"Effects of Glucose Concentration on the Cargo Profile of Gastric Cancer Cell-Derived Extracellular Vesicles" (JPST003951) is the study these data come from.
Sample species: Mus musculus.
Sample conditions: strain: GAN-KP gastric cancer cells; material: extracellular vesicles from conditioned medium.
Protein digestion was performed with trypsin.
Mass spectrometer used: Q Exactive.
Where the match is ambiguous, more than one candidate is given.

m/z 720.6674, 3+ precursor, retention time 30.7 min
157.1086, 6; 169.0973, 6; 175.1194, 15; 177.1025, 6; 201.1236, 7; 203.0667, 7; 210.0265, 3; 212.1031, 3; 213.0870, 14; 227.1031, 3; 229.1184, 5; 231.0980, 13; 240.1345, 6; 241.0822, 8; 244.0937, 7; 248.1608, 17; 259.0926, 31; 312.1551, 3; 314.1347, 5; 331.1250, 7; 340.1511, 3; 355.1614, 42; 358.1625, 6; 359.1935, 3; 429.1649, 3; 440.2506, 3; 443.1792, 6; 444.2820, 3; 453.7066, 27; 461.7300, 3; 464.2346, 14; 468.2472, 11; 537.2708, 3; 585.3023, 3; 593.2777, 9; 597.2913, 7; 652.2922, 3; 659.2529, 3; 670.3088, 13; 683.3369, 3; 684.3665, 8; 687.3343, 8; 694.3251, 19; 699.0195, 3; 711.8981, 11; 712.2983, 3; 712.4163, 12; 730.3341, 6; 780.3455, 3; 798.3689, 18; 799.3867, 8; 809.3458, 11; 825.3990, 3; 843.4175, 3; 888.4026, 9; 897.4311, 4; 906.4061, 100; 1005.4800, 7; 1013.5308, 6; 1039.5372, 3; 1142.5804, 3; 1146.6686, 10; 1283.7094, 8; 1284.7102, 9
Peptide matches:
  EEVPAADLSDQVPDTESETK [secure]
Modifications: none
Calculated mass: 2158.9754 Da
Mass error: +2.3 ppm
Matched intensity: 68%
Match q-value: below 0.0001
Source protein: Complement C3 (C3, Q2UVX4)
Position in protein: 959-978
Stretches of unproven order: P4-A6, D7-L8, S9-Q11, S17-E18, T19-K20
Assignments:
- y8, 906.41
- internal-PAAD, 355.16
- b2, 259.09
- y8++, 453.71
- y6, 694.33
- y2, 248.16
- internal-PD, 213.09
- y4, 464.23
- a2, 231.10
- y7, 809.35
- internal-PAADL, 468.25
- y8-H2O, 888.40
- y5, 593.28
- b2-H2O, 241.08
- b6, 597.29
- internal-LS, 201.12
- internal-DQ, 244.09
- y9, 1005.48
- internal-SDQ, 331.13
- internal-SD, 203.07
- internal-PA, 169.10
- internal-PAA, 240.13
- b3, 358.16
- internal-PDTE, 443.18
- internal-PDT, 314.13
- internal-EV, 229.12
- b8, 825.40
- b3-H2O, 340.15
- internal-VPD, 312.16
- internal-PDTESE, 659.25
- y3-H2O, 359.19